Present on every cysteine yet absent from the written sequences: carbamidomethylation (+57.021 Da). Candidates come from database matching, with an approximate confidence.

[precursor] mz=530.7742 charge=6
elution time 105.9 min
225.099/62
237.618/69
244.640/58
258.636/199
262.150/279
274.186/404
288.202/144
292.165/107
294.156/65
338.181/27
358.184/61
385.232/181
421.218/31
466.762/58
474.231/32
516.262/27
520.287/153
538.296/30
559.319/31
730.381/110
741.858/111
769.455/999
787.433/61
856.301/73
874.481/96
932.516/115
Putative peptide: HQLHAAGLADKVQVASAGTGDWHVGKAPDSR 60% / another sequence or form 40%
Fragment matches: 237.618: y4^2+, 258.636: b4^2+, 262.150: y2, 294.156: b5^2+, 358.184: b7^2+, 474.231: y4, 516.262: b4, 730.381: y7, 741.858: y14^2+

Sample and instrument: Sampled organism(s): Pseudomonas putida KT2440. Recorded for this sample: strain: PaW85 (KT2440 isogenic); material: whole cells; genotype: truA deletion; medium: M9 glucose + casamino acids; time: mid-log phase. The proteins were cleaved with trypsin. Note that the instrument was LTQ Orbitrap XL.